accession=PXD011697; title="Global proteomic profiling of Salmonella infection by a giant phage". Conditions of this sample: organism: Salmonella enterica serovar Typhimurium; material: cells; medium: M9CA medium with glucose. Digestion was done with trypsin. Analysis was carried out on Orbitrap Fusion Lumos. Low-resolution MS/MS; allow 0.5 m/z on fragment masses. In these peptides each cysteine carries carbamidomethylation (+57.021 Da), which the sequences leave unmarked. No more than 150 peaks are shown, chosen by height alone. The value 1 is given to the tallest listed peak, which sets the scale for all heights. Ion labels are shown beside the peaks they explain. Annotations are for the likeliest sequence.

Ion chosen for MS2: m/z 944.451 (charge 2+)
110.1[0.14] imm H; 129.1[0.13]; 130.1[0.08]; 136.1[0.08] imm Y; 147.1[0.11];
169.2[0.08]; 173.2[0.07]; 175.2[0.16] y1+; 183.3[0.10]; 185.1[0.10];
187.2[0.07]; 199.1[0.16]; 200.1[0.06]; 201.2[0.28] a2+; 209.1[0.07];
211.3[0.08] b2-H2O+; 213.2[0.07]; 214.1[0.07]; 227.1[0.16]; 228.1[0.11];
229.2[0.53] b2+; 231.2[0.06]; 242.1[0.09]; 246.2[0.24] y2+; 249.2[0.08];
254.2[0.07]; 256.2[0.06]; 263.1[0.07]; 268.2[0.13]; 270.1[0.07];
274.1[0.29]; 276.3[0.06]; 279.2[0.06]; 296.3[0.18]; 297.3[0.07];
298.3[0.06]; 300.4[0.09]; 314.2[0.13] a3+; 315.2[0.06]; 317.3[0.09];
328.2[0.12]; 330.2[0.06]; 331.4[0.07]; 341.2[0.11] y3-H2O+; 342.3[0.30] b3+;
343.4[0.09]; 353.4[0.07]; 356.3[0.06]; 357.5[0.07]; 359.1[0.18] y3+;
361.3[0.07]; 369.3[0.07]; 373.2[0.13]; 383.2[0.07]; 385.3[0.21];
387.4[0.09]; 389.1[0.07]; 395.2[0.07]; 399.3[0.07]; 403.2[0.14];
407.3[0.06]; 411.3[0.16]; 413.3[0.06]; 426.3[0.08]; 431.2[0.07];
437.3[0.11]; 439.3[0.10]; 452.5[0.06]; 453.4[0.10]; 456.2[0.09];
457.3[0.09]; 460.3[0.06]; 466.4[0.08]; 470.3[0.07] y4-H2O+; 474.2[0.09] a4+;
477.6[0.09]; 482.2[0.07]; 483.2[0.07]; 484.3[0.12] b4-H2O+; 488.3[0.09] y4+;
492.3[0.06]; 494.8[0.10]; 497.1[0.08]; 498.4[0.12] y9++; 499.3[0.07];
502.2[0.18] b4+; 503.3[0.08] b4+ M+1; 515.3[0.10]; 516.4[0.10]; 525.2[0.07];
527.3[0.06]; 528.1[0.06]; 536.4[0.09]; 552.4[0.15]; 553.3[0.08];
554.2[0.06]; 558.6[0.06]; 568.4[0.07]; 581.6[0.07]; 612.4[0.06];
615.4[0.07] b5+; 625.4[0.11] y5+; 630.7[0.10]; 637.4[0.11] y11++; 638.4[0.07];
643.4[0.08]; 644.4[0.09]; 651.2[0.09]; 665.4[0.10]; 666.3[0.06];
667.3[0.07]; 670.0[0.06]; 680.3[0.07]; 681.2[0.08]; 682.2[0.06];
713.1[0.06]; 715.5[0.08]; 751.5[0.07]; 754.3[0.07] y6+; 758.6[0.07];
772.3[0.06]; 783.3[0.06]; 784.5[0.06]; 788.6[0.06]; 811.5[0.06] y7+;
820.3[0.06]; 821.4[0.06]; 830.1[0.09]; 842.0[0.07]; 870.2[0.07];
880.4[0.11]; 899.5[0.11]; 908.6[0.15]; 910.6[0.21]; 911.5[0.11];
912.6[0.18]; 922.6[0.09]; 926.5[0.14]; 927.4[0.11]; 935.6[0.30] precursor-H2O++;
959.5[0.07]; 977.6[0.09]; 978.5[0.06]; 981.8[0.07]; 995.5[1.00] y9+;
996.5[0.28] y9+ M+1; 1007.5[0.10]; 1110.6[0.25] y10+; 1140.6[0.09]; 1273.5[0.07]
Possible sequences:
1. VELCLYDPSGEHEIAR, 99%
Share of listed intensity explained: 33%
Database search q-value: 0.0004
Residues the ladder does not order: V1-E2, P8-S9